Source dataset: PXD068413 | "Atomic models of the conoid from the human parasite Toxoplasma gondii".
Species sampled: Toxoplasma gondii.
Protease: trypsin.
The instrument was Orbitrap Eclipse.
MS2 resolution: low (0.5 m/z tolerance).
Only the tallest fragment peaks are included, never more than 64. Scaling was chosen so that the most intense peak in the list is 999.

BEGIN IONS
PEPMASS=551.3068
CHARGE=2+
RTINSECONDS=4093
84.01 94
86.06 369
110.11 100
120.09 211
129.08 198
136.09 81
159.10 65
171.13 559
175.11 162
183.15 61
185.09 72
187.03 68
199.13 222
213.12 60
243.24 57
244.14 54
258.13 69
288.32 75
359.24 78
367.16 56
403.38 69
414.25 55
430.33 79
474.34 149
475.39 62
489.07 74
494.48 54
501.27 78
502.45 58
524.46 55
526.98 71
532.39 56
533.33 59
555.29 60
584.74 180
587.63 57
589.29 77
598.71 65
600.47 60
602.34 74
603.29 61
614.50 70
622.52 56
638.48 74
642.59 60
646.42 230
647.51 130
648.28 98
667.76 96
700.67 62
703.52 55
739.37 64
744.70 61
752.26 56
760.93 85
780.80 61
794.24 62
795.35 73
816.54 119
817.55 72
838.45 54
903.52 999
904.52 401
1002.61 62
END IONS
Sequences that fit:
* VVSGLGDWIR, 99%
Cleavages seen: 8 of 9
From protein: Uncharacterized protein (TGME49_275490, S8EZ80)
Observed mass: 1100.599 Da
Residues the ladder does not order: G4-L5
Fragment ions: 86.06 -> Imm-L/I; 159.10 -> Imm-W; 171.13 -> a2; 175.11 -> y1; 199.13 -> b2; 258.13 -> a3; 288.32 -> y2; 474.34 -> y3; 475.39 -> y3 13C; 589.29 -> y4; 646.42 -> y5; 816.54 -> y7; 817.55 -> y7 13C; 903.52 -> y8; 904.52 -> y8 13C; 1002.61 -> y9